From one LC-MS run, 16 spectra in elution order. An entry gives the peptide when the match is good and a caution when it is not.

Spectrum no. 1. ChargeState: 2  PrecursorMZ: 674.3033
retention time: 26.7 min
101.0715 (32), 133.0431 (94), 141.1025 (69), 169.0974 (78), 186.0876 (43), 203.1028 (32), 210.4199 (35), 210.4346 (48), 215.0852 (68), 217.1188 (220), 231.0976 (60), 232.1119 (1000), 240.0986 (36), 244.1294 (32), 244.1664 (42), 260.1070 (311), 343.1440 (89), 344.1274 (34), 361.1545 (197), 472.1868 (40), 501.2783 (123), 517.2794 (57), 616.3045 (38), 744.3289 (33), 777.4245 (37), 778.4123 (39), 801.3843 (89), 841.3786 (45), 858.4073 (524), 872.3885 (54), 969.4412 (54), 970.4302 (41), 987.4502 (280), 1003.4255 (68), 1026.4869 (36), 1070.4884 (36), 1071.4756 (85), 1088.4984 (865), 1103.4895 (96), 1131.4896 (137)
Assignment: C[Carbamidomethyl]VTEGQGDRQPT
Estimated probability: 0.99
Other candidates: nothing close
Calculated monoisotopic mass: 1346.5885 Da; From protein: Cornulin (CRNN, Q9UBG3)
Fragment matches: 101.0715 (immonium Q), 133.0431 (a1), 186.0876 (GQ internal), 203.1028 (TE-CO internal), 217.1188 (y2), 231.0976 (TE internal), 232.1119 (a2), 260.1070 (b2), 343.1440 (b3-H2O), 361.1545 (b3), 472.1868 (b4-H2O), 501.2783 (y4), 616.3045 (y5), 801.3843 (y7), 841.3786 (y8-NH3), 858.4073 (y8), 969.4412 (y9-H2O), 970.4302 (y9-NH3), 987.4502 (y9), 1003.4255 (b9), 1070.4884 (y10-H2O), 1071.4756 (y10-NH3), 1088.4984 (y10), 1103.4895 (a10), 1131.4896 (b10)

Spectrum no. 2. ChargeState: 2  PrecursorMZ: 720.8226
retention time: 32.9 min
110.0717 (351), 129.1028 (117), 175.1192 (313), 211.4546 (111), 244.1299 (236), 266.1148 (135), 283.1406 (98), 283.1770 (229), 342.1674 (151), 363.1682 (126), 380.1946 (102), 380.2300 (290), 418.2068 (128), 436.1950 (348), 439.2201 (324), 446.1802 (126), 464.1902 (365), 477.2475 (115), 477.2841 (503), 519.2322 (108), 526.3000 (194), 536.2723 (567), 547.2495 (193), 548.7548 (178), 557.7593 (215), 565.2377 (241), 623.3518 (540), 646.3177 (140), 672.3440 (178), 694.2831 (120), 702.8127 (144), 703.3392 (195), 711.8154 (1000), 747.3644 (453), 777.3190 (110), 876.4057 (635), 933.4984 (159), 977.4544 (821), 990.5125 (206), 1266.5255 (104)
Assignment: [Gln->pyro-Glu]-QAGSHTETVEQDR
Estimated probability: 0.99
Other candidates: nothing close
Calculated monoisotopic mass: 1439.6277 Da; From protein: Cornulin (CRNN, Q9UBG3)
Fragment matches: 110.0717 (immonium H), 175.1192 (y1), 418.2068 (y3), 436.1950 (a5), 446.1802 (b5-H2O), 464.1902 (b5), 547.2495 (y4), 548.7548 (y9-H2O(2+)), 557.7593 (y9(2+)), 565.2377 (b6), 646.3177 (y5), 694.2831 (b7), 711.8154 (parent-H2O(2+)), 747.3644 (y6), 777.3190 (b8-H2O), 876.4057 (y7), 977.4544 (y8), 1266.5255 (b12)

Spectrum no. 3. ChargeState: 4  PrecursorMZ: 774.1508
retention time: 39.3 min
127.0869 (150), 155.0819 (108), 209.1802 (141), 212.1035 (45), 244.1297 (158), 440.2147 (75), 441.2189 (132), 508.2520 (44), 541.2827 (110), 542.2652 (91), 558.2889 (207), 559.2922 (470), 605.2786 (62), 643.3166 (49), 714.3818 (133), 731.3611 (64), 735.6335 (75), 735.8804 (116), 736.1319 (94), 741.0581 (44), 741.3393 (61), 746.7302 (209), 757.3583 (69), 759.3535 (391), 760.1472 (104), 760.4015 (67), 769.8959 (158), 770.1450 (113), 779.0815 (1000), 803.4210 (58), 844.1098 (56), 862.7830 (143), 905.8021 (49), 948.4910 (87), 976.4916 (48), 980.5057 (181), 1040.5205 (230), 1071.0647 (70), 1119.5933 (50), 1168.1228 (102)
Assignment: GPPQQGGHPPPPQGRPQGPPQQGGHPRPPR
Estimated probability: 0.60
Other candidates: another sequence or form (0.40)
Fragment matches: 127.0869 (a2), 155.0819 (b2), 508.2520 (b5), 605.2786 (PQQGGH internal), 714.3818 (y20(3+)), 731.3611 (a8), 735.6335 (y28(4+)), 735.8804 (y28(4+)+i), 736.1319 (y28(4+)+2i), 741.3393 (b8-H2O), 746.7302 (y21(3+)), 759.3535 (b8), 769.8959 (parent-NH3(4+)), 770.1450 (parent-NH3(4+)+i), 779.0815 (y22(3+)), 803.4210 (y15(2+)), 862.7830 (y25(3+)), 980.5057 (y28(3+)), 1071.0647 (y20(2+)), 1119.5933 (y21(2+)), 1168.1228 (y22(2+))

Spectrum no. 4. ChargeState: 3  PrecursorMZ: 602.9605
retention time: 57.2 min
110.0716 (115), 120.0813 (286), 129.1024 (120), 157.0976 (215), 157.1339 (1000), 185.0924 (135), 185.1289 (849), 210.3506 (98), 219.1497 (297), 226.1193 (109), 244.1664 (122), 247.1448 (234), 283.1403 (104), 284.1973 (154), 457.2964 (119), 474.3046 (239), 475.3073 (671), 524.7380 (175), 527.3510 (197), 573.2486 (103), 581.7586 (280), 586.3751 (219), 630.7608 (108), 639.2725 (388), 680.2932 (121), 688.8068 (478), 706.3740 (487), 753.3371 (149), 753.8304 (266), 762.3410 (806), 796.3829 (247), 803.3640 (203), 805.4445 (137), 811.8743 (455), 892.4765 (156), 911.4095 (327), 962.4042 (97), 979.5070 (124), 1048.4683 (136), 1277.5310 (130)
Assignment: ALVFVDNHDNQRGHGAG
Estimated probability: 0.99
Other candidates: nothing close
Calculated monoisotopic mass: 1805.8557 Da
Fragment matches: 110.0716 (immonium H), 120.0813 (immonium F), 157.1339 (a2), 185.1289 (b2), 219.1497 (VF-CO internal), 247.1448 (VF internal), 284.1973 (b3), 524.7380 (y10(2+)), 573.2486 (y11-NH3(2+)), 581.7586 (y11(2+)), 630.7608 (y12-NH3(2+)), 639.2725 (y12(2+)), 680.2932 (y13-NH3(2+)), 688.8068 (y13(2+)), 753.3371 (y14-H2O(2+)), 753.8304 (y14-NH3(2+)), 762.3410 (y14(2+)), 796.3829 (y8), 803.3640 (y15-NH3(2+)), 811.8743 (y15(2+)), 911.4095 (y9), 1048.4683 (y10), 1277.5310 (y12)
Likely interfering peptide: GGLSSVGGGSSTIK (2+, m/z 603.82): 706.3740 (y8), 805.4445 (y9), 892.4765 (y10), 979.5070 (y11)

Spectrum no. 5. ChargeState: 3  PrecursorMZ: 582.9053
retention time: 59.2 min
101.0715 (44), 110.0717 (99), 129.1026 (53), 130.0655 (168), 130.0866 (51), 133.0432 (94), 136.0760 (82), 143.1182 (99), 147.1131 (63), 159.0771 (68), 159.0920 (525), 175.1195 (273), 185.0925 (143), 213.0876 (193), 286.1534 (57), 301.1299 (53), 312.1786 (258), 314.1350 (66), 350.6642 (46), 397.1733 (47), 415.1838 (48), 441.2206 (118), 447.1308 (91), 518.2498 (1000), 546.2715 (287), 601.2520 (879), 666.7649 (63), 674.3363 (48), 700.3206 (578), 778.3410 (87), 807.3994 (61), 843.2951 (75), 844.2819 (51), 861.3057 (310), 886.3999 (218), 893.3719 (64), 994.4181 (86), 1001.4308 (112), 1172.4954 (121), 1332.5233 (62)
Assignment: PDTTC[Carbamidomethyl]GNDWVC[Carbamidomethyl]EHR
Estimated probability: 0.99
Other candidates: nothing close
Calculated monoisotopic mass: 1745.6886 Da
Fragment matches: 110.0717 (immonium H), 133.0432 (immonium C(cam)), 159.0920 (immonium W), 175.1195 (y1), 185.0925 (a2), 213.0876 (b2), 286.1534 (WV internal), 301.1299 (y4(2+)), 312.1786 (y2), 314.1350 (b3), 350.6642 (y5(2+)), 397.1733 (b4-H2O), 415.1838 (b4), 441.2206 (y3), 447.1308 (C[Carbamidomethyl]GND internal), 601.2520 (y4), 666.7649 (y10(2+)), 700.3206 (y5), 843.2951 (b8-H2O), 844.2819 (b8-NH3), 861.3057 (b8), 886.3999 (y6), 1001.4308 (y7), 1172.4954 (y9), 1332.5233 (y10)

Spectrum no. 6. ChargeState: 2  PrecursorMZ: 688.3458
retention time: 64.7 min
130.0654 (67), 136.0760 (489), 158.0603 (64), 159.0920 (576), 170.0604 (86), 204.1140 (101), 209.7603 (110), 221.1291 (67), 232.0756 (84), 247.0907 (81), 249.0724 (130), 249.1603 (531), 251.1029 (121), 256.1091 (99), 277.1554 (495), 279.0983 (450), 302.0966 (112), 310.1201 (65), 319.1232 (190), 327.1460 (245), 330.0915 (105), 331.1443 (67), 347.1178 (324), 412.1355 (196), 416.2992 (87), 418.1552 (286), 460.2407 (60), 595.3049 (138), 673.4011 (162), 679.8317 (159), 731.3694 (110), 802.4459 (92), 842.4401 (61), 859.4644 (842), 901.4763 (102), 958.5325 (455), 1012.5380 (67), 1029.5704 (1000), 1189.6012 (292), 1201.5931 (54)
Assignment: WC[Carbamidomethyl]AVGEQELRK
Estimated probability: 0.99
Other candidates: nothing close
Calculated monoisotopic mass: 1374.6714 Da; From protein: Lactotransferrin (LTF, P02788)
Fragment matches: 159.0920 (immonium W), 232.0756 (C[Carbamidomethyl]A internal), 319.1232 (a2), 331.1443 (C[Carbamidomethyl]AV internal), 347.1178 (b2), 416.2992 (y3), 418.1552 (b3), 595.3049 (y10(2+)), 673.4011 (y5), 679.8317 (parent-NH3(2+)), 802.4459 (y6), 842.4401 (y7-NH3), 859.4644 (y7), 958.5325 (y8), 1012.5380 (y9-NH3), 1029.5704 (y9), 1189.6012 (y10)

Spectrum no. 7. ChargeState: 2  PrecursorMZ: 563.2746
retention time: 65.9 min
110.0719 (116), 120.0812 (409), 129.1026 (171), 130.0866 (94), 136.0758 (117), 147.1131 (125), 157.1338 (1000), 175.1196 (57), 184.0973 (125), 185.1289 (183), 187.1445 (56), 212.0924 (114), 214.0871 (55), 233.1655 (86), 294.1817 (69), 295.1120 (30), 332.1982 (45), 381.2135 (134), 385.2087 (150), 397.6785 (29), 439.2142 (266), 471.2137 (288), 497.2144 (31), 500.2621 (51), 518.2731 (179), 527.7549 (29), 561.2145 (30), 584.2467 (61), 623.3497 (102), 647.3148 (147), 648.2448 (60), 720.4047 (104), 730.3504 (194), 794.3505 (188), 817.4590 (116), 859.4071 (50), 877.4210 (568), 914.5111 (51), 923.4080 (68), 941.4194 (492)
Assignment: AIFM[Oxidation]EHSFK
Estimated probability: 0.99
Other candidates: nothing close
Calculated monoisotopic mass: 1124.5325 Da; From protein: Guanylate-binding protein 6 (GBP6, Q6ZN66)
Fragment matches: 110.0719 (immonium H), 120.0812 (immonium F), 129.1026 (y1-H2O), 130.0866 (y1-NH3), 147.1131 (y1), 157.1338 (a2), 185.1289 (b2), 294.1817 (y2), 295.1120 (FM[Oxidation] internal), 332.1982 (b3), 381.2135 (y3), 397.6785 (y6(2+)), 439.2142 (y7-CH4SO(2+)), 471.2137 (y7(2+)), 500.2621 (y4-H2O), 518.2731 (y4), 527.7549 (y8(2+)), 561.2145 (FM[Oxidation]EH internal), 647.3148 (y5), 730.3504 (y6-CH4SO), 794.3505 (y6), 877.4210 (y7-CH4SO), 923.4080 (y7-H2O), 941.4194 (y7)

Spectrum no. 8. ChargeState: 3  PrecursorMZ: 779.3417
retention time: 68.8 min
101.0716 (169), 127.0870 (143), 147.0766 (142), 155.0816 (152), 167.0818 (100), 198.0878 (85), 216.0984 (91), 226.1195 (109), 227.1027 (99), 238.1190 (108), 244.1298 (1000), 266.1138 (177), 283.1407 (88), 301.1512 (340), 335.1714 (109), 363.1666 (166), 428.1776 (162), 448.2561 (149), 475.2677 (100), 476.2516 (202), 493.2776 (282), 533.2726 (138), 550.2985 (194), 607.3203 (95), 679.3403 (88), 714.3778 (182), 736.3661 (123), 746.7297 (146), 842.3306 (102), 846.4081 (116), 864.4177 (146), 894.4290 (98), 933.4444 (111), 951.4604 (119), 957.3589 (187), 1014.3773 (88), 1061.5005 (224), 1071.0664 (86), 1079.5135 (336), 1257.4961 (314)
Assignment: QGPPLGGQ[Deamidated]QSQPSAGDGNQDDGPQ
Estimated probability: 0.80
Other candidates: QGPPLGGQQ[Deamidated]SQPSAGDGNQDDGPQ (0.05)
Fragment matches under the best match: 101.0716 (a1), 127.0870 (GP-CO internal), 147.0766 (y1), 155.0816 (GP internal), 198.0878 (QS-H2O internal), 216.0984 (QS internal), 226.1195 (y2-H2O), 227.1027 (y2-NH3), 244.1298 (y2), 266.1138 (b3-NH3), 283.1407 (b3), 301.1512 (y3), 363.1666 (b4-NH3), 428.1776 (PSAGD internal), 475.2677 (b5-H2O), 476.2516 (b5-NH3), 493.2776 (b5), 533.2726 (b6-NH3), 550.2985 (b6), 607.3203 (b7), 736.3661 (b8), 846.4081 (b9-H2O), 864.4177 (b9), 933.4444 (b10-H2O), 951.4604 (b10), 1061.5005 (b11-H2O), 1079.5135 (b11), 1257.4961 (y13)

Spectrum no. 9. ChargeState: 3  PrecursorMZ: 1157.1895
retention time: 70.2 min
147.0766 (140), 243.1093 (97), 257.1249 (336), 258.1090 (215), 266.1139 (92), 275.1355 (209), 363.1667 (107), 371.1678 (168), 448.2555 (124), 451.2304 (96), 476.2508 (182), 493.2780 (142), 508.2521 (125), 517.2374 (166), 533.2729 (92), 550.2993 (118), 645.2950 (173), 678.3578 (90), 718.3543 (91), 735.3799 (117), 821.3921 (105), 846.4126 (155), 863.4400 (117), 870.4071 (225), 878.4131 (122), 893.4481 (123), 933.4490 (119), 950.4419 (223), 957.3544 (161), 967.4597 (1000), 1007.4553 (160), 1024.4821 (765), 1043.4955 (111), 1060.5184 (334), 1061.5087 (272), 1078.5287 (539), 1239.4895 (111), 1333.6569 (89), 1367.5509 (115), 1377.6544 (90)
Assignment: QGPPLGGQQSQPSAGDGNQDDGPQQGPPQQGGQQQ at M+1
Estimated probability: 0.90
Other candidates: nothing close
Calculated monoisotopic mass: 3467.5322 Da
Fragment matches: 147.0766 (y1), 243.1093 (NQ internal), 257.1249 (y2-H2O), 258.1090 (y2-NH3), 266.1139 (b3-NH3), 275.1355 (y2), 363.1667 (b4-NH3), 371.1678 (GGQQ internal), 451.2304 (PPQQ internal), 476.2508 (b5-NH3), 493.2780 (b5), 508.2521 (PQQGP internal), 517.2374 (y5), 533.2729 (b6-NH3), 550.2993 (b6), 645.2950 (y6), 718.3543 (b8-NH3), 735.3799 (b8), 846.4126 (b9-NH3), 863.4400 (b9), 870.4071 (y8), 933.4490 (b10-NH3), 950.4419 (y9-NH3), 967.4597 (y9), 1007.4553 (y10-NH3), 1024.4821 (y10), 1060.5184 (b11-H2O), 1061.5087 (b11-NH3), 1078.5287 (b11), 1333.6569 (b14), 1377.6544 (y13)

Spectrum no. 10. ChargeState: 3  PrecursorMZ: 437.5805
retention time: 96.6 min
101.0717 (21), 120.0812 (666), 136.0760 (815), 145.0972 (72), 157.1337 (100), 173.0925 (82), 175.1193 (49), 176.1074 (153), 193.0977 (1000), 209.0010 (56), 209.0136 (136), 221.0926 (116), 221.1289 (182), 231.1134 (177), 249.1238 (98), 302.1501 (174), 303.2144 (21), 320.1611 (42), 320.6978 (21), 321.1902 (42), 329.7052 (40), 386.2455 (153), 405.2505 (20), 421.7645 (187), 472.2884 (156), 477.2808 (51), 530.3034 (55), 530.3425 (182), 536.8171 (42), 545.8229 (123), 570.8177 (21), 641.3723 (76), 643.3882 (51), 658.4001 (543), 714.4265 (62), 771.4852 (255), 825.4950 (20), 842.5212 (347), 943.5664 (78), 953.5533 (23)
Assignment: GYFTAIQNLRK
Estimated probability: 0.99
Other candidates: nothing close
Calculated monoisotopic mass: 1309.7143 Da; From protein: Lactotransferrin (LTF, P02788)
Fragment matches: 101.0717 (immonium Q), 120.0812 (immonium F), 136.0760 (immonium Y), 145.0972 (TA-CO internal), 173.0925 (TA internal), 193.0977 (a2), 221.0926 (b2), 221.1289 (FT-CO internal), 231.1134 (FT-H2O internal), 249.1238 (FT internal), 302.1501 (FTA-H2O internal), 303.2144 (y2), 320.1611 (FTA internal), 321.1902 (y5-NH3(2+)), 329.7052 (y5(2+)), 386.2455 (y6(2+)), 421.7645 (y7(2+)), 472.2884 (y8(2+)), 530.3425 (y4), 536.8171 (y9-H2O(2+)), 545.8229 (y9(2+)), 641.3723 (y5-NH3), 658.4001 (y5), 771.4852 (y6), 825.4950 (y7-NH3), 842.5212 (y7), 943.5664 (y8)

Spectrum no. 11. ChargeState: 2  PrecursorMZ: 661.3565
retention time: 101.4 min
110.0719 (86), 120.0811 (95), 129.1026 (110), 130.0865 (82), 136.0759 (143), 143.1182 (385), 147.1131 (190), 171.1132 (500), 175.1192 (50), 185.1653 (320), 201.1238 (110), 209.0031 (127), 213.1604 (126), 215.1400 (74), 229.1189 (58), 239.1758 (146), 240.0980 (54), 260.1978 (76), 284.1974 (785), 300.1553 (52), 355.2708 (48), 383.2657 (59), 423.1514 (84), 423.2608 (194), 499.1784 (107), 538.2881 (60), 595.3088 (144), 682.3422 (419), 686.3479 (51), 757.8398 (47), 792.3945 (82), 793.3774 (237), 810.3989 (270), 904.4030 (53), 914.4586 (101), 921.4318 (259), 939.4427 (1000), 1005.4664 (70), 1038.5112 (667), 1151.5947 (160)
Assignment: GLLVEQSGDYIK
Estimated probability: 0.99
Other candidates: nothing close
Calculated monoisotopic mass: 1320.6925 Da; From protein: Mucin-5B (MUC5B, Q9HC84)
Fragment matches: 129.1026 (y1-H2O), 130.0865 (y1-NH3), 136.0759 (immonium Y), 143.1182 (a2), 147.1131 (y1), 171.1132 (b2), 185.1653 (LV-CO internal), 201.1238 (VE-CO internal), 213.1604 (LV internal), 229.1189 (VE internal), 260.1978 (y2), 284.1974 (b3), 355.2708 (a4), 383.2657 (b4), 423.1514 (SGDY internal), 423.2608 (y3), 538.2881 (y4), 595.3088 (y5), 682.3422 (y6), 792.3945 (y7-H2O), 793.3774 (y7-NH3), 810.3989 (y7), 921.4318 (y8-H2O), 939.4427 (y8), 1038.5112 (y9), 1151.5947 (y10)

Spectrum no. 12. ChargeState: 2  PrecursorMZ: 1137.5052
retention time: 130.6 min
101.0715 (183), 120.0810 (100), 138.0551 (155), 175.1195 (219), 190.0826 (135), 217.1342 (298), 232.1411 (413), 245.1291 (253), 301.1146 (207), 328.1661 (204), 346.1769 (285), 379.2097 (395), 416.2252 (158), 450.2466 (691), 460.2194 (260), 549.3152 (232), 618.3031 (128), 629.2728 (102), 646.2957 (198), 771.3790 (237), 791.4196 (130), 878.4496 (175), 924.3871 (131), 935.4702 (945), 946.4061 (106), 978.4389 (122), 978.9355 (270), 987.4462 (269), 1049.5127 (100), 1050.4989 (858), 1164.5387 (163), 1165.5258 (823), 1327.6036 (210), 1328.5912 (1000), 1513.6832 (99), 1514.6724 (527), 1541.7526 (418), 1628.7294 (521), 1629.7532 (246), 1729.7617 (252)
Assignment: DGQPFTNWYDN[Deamidated]GSNQVAFGR
Estimated probability: 0.99
Other candidates: nothing close
Calculated monoisotopic mass: 2272.9774 Da
Fragment matches: 101.0715 (immonium Q), 120.0810 (immonium F), 175.1195 (y1), 217.1342 (PF-CO internal), 232.1411 (y2), 245.1291 (PF internal), 301.1146 (b3), 328.1661 (PFT-H2O internal), 346.1769 (PFT internal), 379.2097 (y3), 450.2466 (y4), 460.2194 (PFTN internal), 549.3152 (y5), 646.2957 (PFTNW internal), 791.4196 (y7), 878.4496 (y8), 935.4702 (y9), 946.4061 (b8), 978.4389 (y17-H2O(2+)), 978.9355 (y17-NH3(2+)), 987.4462 (y17(2+)), 1050.4989 (y10), 1165.5258 (y11), 1328.5912 (y12), 1514.6724 (y13), 1729.7617 (y15)

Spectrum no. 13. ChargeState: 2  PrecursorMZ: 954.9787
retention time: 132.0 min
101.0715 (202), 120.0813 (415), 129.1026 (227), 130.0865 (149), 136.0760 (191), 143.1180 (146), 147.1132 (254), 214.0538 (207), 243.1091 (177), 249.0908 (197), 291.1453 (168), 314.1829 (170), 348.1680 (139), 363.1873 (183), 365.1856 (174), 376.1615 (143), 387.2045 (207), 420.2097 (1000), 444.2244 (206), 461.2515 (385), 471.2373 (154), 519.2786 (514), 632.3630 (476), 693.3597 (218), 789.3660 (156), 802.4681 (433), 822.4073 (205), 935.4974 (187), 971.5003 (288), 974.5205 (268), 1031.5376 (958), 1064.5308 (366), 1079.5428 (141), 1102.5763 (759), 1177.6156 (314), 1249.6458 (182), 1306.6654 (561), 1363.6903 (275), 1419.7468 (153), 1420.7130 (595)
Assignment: [Carbamyl]-LGAGFGGGFAGGDGLLVGSEK
Estimated probability: 0.99
Other candidates: nothing close
Calculated monoisotopic mass: 1907.9377 Da; From protein: Keratin, type I cytoskeletal 16 (KRT16, P08779)
Fragment matches: 120.0813 (immonium F), 129.1026 (a1), 130.0865 (y1-NH3), 147.1132 (y1), 363.1873 (y3), 420.2097 (y4), 471.2373 (b5-H2O), 519.2786 (y5), 632.3630 (y6), 789.3660 (b9-H2O), 802.4681 (y8), 974.5205 (y10), 1031.5376 (y11), 1102.5763 (y12), 1249.6458 (y13), 1306.6654 (y14), 1363.6903 (y15), 1420.7130 (y16)

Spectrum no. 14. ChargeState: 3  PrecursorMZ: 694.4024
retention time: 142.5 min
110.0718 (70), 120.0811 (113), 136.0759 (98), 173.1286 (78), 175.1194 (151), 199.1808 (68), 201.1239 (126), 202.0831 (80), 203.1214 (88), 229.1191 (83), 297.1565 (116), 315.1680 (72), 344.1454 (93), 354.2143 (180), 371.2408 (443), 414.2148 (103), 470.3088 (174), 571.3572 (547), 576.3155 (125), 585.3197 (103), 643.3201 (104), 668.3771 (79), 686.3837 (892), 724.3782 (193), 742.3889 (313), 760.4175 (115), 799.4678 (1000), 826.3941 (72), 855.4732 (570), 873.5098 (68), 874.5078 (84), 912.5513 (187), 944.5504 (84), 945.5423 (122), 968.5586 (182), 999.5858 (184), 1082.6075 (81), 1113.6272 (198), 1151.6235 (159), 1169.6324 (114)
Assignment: LYHAGTVLLNSLLDTVPVR
Estimated probability: 0.99
Other candidates: nothing close
Calculated monoisotopic mass: 2080.1681 Da; From protein: Phospholipid transfer protein (PLTP, P55058)
Fragment matches: 110.0718 (immonium H), 136.0759 (immonium Y), 173.1286 (TV-CO internal), 175.1194 (y1), 201.1239 (TV internal), 202.0831 (NS internal), 229.1191 (LD internal), 297.1565 (LNS-H2O internal), 315.1680 (LNS internal), 354.2143 (y3-NH3), 371.2408 (y3), 414.2148 (b3), 470.3088 (y4), 571.3572 (y5), 576.3155 (b11-H2O(2+)), 585.3197 (b11(2+)), 643.3201 (b6), 668.3771 (y6-H2O), 686.3837 (y6), 724.3782 (b7-H2O), 742.3889 (b7), 799.4678 (y7), 855.4732 (b8), 912.5513 (y8), 968.5586 (b9), 999.5858 (y9), 1082.6075 (b10), 1113.6272 (y10), 1151.6235 (b11-H2O), 1169.6324 (b11)

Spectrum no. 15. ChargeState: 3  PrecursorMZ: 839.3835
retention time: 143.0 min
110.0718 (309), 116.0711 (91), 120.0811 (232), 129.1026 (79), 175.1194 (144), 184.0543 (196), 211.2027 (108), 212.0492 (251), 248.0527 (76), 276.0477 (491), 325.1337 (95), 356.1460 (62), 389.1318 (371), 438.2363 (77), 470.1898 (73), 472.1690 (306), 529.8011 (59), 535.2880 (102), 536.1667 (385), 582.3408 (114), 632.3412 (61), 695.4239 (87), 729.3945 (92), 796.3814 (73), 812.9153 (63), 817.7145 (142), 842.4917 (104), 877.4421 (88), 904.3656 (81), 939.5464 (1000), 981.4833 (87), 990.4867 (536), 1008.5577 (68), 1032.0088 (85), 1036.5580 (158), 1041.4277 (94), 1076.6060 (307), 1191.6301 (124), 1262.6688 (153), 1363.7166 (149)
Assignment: C[Carbamidomethyl]MLMPEENFTADHPFLFFIR at M+1
Estimated probability: 0.90
Other candidates: nothing close
Calculated monoisotopic mass: 2514.1534 Da; From protein: Leukocyte elastase inhibitor (SERPINB1, P30740)
Fragment matches: 110.0718 (immonium H), 120.0811 (immonium F), 175.1194 (y1), 356.1460 (PEE internal), 470.1898 (PEEN internal), 582.3408 (y4), 695.4239 (y5), 812.9153 (y13(2+)), 842.4917 (y6), 877.4421 (y14(2+)), 939.5464 (y7), 981.4833 (y16-H2O(2+)), 990.4867 (y16(2+)), 1076.6060 (y8), 1191.6301 (y9), 1262.6688 (y10), 1363.7166 (y11)

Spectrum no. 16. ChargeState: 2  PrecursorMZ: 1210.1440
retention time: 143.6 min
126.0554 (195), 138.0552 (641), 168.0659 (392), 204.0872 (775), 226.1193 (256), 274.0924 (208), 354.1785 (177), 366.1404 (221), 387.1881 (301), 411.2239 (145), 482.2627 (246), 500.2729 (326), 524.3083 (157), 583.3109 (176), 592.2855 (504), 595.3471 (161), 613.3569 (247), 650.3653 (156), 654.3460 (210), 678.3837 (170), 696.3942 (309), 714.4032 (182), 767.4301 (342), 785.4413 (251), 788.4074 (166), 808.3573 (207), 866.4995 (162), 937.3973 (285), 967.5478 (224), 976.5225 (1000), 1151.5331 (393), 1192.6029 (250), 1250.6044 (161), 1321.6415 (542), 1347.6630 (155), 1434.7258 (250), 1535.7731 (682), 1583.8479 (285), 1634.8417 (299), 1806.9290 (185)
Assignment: ASLDLLTAVTIETDPQTHQPVAV
Estimated probability: 0.99
Other candidates: nothing close
Calculated monoisotopic mass: 2418.2642 Da; From protein: BPI fold-containing family A member 2 (BPIFA2, Q96DR5)
Fragment matches: 226.1193 (PQ internal), 387.1881 (b4), 482.2627 (b5-H2O), 500.2729 (b5), 592.2855 (PQTHQ internal), 595.3471 (b6-H2O), 613.3569 (b6), 650.3653 (y6), 696.3942 (b7-H2O), 714.4032 (b7), 767.4301 (b8-H2O), 785.4413 (b8), 866.4995 (b9-H2O), 967.5478 (b10-H2O), 976.5225 (y9), 1192.6029 (y11), 1321.6415 (y12), 1434.7258 (y13), 1535.7731 (y14), 1634.8417 (y15), 1806.9290 (y17)

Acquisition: The sample was sourced from Homo sapiens. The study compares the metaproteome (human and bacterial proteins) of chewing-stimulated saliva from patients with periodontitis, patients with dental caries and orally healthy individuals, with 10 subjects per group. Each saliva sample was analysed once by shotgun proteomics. Recorded for this sample: material: stimulated saliva; extract: LysC and trypsin digest; method: nano-LC C18 reversed phase, Q Exactive HF, top12 DDA HCD. Tandem mass spectra were obtained by HCD.